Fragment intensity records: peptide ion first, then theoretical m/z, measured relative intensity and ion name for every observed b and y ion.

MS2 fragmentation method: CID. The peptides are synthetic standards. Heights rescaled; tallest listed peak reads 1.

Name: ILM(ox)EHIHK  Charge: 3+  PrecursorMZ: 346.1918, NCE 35
147.113 0.03 = y1
199.132 0.26 = y3(2+)
227.175 0.15 = b2
267.661 0.03 = y4(2+)
284.172 0.01 = y2
320.660 0.03 = b5(2+)
332.182 0.04 = y5(2+)
377.202 0.01 = b6(2+)
397.256 0.21 = y3
405.700 0.77 = y6(2+)
445.731 0.14 = b7(2+)
462.242 1.00 = y7(2+)
503.253 0.01 = b4
534.315 0.01 = y4
640.312 0.01 = b5
663.357 0.01 = y5
753.396 0.01 = b6

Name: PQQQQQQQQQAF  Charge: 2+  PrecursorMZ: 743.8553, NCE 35
226.119 0.03 = b2
237.123 0.03 = y2
354.177 0.24 = b3
365.182 0.22 = y3
482.236 0.39 = b4
493.241 0.32 = y4
610.294 1.00 = b5
621.299 0.55 = y5
738.353 0.01 = b6
749.358 0.02 = y6
866.411 0.94 = b7
877.416 0.67 = y7
994.470 0.95 = b8
1005.475 0.28 = y8
1122.529 0.66 = b9
1133.533 0.19 = y9
1250.587 0.08 = b10
1261.592 0.01 = y10
1321.624 0.01 = b11

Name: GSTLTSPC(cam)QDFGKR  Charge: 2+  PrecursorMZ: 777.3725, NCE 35
246.108 0.01 = b3
303.214 0.01 = y2
359.193 0.02 = b4
360.235 0.03 = y3
455.714 0.01 = y7(2+)
460.240 0.04 = b5
504.240 0.13 = y8(2+)
507.304 0.27 = y4
547.756 0.13 = y9(2+)
598.280 0.14 = y10(2+)
622.331 0.06 = y5
644.325 0.01 = b7
654.822 0.13 = y11(2+)
690.317 0.01 = b13(2+)
705.346 0.08 = y12(2+)
748.862 0.02 = y13(2+)
750.389 0.09 = y6
804.356 0.01 = b8
910.420 0.05 = y7
932.414 0.01 = b9
1007.473 1.00 = y8
1047.441 0.08 = b10
1094.505 0.52 = y9
1194.510 0.01 = b11
1195.552 0.31 = y10
1251.531 0.01 = b12
1308.636 0.02 = y11
1379.626 0.03 = b13

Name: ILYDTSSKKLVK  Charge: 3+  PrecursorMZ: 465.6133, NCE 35
147.113 0.01 = y1
227.175 0.14 = b2
244.184 0.01 = y4(2+)
246.181 0.01 = y2
308.231 0.01 = y5(2+)
359.265 0.01 = y3
390.239 0.01 = b3
445.787 0.06 = y8(2+)
454.740 0.01 = b8(2+)
487.360 0.01 = y4
503.301 0.04 = y9(2+)
505.266 0.01 = b4
518.787 0.01 = b9(2+)
584.832 1.00 = y10(2+)
615.455 0.01 = y5
624.864 0.01 = b11(2+)
641.374 0.18 = y11(2+)
693.345 0.01 = b6
702.487 0.01 = y6
789.519 0.01 = y7
890.567 0.01 = y8
1005.594 0.01 = y9

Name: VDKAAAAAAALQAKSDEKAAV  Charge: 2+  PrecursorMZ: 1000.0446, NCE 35
343.198 0.01 = b3
388.255 0.03 = y4
414.235 0.04 = b4
420.732 0.01 = b10(2+)
477.274 0.01 = b11(2+)
485.272 0.05 = b5
517.298 0.05 = y5
541.304 0.01 = b12(2+)
556.309 0.09 = b6
576.822 0.01 = b13(2+)
580.320 0.01 = y11(2+)
627.346 0.10 = b7
632.325 0.02 = y6
651.357 0.01 = y13(2+)
684.386 0.01 = b15(2+)
686.875 0.01 = y14(2+)
698.383 0.12 = b8
719.357 0.06 = y7
722.394 0.01 = y15(2+)
741.899 0.03 = b16(2+)
757.912 0.01 = y16(2+)
769.420 0.14 = b9
793.431 0.01 = y17(2+)
806.420 0.05 = b17(2+)
828.949 0.04 = y18(2+)
840.457 0.15 = b10
847.452 0.07 = y8
870.468 0.32 = b18(2+)
892.997 0.23 = y19(2+)
905.987 0.58 = b19(2+)
918.489 0.12 = y9
941.505 1.00 = b20(2+)
950.510 0.09 = y20(2+)
953.541 0.16 = b11
1046.548 0.08 = y10
1081.600 0.11 = b12
1152.637 0.10 = b13
1159.632 0.13 = y11
1230.669 0.14 = y12
1280.732 0.09 = b14
1301.706 0.14 = y13
1367.764 0.02 = b15
1372.743 0.13 = y14
1443.780 0.10 = y15
1482.791 0.15 = b16
1514.817 0.06 = y16
1585.854 0.04 = y17
1611.834 0.05 = b17
1656.891 0.01 = y18
1739.929 0.01 = b18
1784.986 0.01 = y19
1900.013 0.01 = y20